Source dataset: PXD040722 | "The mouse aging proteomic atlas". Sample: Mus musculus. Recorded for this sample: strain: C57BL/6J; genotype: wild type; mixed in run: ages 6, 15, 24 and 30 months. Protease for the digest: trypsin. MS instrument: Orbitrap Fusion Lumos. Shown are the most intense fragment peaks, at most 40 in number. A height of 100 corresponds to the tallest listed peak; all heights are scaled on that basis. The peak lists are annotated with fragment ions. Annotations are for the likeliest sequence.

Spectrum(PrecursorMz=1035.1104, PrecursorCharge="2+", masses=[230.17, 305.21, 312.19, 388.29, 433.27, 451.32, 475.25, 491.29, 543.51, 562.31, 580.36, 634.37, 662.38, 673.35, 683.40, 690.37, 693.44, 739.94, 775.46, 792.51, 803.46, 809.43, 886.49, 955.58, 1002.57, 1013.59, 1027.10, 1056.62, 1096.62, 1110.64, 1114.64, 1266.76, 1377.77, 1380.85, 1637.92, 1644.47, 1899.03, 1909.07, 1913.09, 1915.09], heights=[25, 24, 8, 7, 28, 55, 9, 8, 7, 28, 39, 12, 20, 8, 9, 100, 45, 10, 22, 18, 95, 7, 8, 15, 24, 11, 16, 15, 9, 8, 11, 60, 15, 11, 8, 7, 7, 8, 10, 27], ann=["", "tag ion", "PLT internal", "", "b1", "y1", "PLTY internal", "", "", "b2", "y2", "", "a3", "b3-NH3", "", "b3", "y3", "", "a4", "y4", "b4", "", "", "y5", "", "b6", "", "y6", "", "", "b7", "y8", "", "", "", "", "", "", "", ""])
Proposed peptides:
1. [TMTpro]-QEQIPLTYVLEK[TMTpro], 99%
Modified residues: a TMTpro tag on the N-terminus and a TMTpro tag on K12; Elemental formula: C83[13C]14H159N17[15N]4O27; Precursor error: -0.1 ppm; Explained intensity: 71%; Bond coverage: 10 of 11; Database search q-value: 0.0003; Organism: Mus musculus